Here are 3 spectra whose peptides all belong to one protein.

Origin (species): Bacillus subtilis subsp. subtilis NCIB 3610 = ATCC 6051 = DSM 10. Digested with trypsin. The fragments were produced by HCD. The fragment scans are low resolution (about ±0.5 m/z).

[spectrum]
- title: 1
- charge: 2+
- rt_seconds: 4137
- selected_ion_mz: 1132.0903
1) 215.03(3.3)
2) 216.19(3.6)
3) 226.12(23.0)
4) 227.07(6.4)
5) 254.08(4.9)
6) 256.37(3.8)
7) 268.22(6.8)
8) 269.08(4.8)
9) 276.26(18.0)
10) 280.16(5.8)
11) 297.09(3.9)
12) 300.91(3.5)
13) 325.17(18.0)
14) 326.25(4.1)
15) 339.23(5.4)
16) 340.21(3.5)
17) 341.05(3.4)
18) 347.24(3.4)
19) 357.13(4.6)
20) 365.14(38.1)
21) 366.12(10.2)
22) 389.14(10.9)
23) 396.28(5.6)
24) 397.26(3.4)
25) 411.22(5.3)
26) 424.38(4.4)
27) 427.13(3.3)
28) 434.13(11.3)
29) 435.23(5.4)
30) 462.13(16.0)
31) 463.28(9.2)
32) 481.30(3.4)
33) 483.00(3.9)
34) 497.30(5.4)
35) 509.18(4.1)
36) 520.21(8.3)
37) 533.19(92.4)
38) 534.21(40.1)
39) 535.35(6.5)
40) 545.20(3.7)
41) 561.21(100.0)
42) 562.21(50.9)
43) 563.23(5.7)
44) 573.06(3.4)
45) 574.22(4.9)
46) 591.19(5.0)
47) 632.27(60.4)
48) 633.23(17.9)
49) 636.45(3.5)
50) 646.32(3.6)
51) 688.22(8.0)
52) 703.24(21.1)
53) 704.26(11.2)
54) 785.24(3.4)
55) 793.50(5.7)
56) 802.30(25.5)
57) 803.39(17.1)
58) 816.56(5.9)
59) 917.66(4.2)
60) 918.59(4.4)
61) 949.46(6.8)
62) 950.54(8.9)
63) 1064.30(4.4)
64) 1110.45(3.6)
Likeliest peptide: (pyro)-QPVGPVAAITPWNFPNAMITR
How sure: confident
Peaks accounted for: 276.26: y2, 280.16: a3, 347.24: b4-H2O, 365.14: b4, 366.12: b4 13C, 389.14: y3, 434.13: a5, 462.13: b5, 520.21: y4, 533.19: a6, 561.21: b6, 574.22: y5-NH3, 591.19: y5, 632.27: b7, 633.23: b7 13C, 688.22: y6-NH3, 703.24: b8, 704.26: b8 13C, 785.24: y7-NH3, 802.30: y7, 803.39: y7 13C, 949.46: y8

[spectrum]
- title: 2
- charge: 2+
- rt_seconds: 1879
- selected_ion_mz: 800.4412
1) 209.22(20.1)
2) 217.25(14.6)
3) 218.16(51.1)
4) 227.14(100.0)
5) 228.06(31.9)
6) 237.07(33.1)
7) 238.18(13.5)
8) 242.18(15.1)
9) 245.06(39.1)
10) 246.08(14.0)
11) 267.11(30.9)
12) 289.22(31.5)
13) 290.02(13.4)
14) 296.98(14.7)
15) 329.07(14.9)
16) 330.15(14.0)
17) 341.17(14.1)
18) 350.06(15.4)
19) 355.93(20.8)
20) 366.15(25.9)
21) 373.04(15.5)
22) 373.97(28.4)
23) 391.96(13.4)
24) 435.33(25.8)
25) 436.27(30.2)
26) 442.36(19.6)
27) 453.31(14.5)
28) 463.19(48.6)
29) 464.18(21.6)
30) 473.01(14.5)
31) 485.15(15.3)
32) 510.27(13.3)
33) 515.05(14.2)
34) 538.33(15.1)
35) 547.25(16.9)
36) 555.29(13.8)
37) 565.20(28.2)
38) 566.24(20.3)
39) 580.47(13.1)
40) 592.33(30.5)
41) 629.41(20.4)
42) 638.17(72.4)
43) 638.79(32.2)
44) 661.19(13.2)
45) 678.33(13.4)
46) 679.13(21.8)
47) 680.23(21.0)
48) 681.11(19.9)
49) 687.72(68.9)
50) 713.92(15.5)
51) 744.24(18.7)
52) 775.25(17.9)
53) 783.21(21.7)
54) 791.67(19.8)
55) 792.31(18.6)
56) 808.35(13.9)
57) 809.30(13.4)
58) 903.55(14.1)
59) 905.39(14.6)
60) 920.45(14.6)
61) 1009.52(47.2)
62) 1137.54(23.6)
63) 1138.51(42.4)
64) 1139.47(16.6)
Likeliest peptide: LIVHESIKDEFAAK
How sure: confident
Peaks accounted for: 209.22: b2-H2O, 218.16: y2, 227.14: b2, 289.22: y3, 435.33: a4, 436.27: y4, 463.19: b4, 547.25: y5-H2O, 565.20: y5, 592.33: b5, 638.17: y11 2+, 661.19: b6-H2O, 687.72: y12 2+, 791.67: parent-H2O 2+, 792.31: b7, 808.35: y7, 903.55: b8-NH3 or y8-H2O, 920.45: b8, 1137.54: y10

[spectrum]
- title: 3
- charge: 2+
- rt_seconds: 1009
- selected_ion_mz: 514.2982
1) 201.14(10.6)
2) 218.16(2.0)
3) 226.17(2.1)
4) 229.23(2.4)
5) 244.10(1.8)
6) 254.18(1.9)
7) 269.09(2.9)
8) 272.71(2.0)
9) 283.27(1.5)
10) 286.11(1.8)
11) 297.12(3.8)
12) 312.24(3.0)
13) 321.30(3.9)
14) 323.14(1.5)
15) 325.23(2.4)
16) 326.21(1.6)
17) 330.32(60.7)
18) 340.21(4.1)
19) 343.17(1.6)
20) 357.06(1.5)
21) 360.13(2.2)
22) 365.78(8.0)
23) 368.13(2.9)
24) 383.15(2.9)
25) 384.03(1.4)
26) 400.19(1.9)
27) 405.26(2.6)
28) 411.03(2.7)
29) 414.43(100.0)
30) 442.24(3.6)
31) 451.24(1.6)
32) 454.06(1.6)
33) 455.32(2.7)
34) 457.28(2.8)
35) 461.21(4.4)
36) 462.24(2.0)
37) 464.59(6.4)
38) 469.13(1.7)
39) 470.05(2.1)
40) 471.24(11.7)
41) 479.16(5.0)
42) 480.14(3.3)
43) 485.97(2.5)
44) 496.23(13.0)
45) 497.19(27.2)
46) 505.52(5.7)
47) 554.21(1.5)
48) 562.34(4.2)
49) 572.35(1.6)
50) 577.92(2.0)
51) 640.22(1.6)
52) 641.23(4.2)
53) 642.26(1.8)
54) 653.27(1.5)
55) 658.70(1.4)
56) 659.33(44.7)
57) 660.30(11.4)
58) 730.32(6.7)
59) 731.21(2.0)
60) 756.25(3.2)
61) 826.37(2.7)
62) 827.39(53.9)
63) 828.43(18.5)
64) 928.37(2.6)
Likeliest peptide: TVPAPTTGKR
How sure: confident
Peaks accounted for: 201.14: b2, 330.32: y6 2+, 360.13: y3, 365.78: y7 2+, 414.43: y8 2+, 461.21: y4, 562.34: y5, 641.23: y6-H2O, 659.33: y6, 660.30: y6 13C, 730.32: y7, 731.21: y7 13C, 827.39: y8, 828.43: y8 13C

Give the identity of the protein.
Succinate-semialdehyde dehydrogenase [NADP(+)] (gabD, P94428).

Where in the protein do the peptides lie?
TVPAPTTGKR (107-116), QPVGPVAAITPWNFPNAMITR (122-142), LIVHESIKDEFAAK (272-285).

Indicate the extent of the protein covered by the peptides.
The peptides include 45 of the 462 residues of the protein (10%).